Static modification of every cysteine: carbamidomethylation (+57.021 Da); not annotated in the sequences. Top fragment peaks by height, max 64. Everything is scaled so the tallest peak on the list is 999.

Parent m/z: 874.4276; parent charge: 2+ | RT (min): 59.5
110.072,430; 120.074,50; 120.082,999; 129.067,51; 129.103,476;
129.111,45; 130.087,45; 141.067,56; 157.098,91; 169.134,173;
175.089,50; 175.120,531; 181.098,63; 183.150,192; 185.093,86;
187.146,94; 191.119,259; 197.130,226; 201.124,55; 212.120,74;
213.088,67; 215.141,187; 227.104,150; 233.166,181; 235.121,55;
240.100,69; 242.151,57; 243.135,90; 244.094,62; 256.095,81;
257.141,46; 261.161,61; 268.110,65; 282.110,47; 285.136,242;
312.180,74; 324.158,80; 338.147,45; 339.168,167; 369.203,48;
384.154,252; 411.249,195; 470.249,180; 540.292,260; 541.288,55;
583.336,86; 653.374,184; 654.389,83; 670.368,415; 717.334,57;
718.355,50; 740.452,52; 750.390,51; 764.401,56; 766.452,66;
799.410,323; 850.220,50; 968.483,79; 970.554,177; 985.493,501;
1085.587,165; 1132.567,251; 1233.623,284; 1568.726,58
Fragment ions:
y1 +R	175.120
y2 +H	312.180
y3 +G	369.203
y4 +T	470.249
y5 +L	583.336
y6 +S	670.368
y7 +E	799.410
y8 +W	985.493
y9 +F	1132.567
b2-H2O	141.067
b3-H2O	256.095
b5-H2O	384.154
GA internal	129.067
IT-CO internal	187.146
IT-H2O internal	197.130
SL internal	201.124
IT internal	215.141
GAI internal	242.151
DGA internal	244.094
imm H	110.072
imm F	120.082
Leading candidate: GTDGAITFWESLTGHR
Probability correct: 0.99
Mods: none
Formula: C77H114N22O25
Theoretical neutral mass: 1746.8325 Da
Share of listed intensity explained: 50%
Cleavages seen: 9 of 15
From protein: Centrosomal protein of 76 kDa (CEP76, Q8TAP6)
Location: 415-430
Neutral mass: 1746.841 Da

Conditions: Sample organism: Homo sapiens. The peptide ions were fragmented by HCD.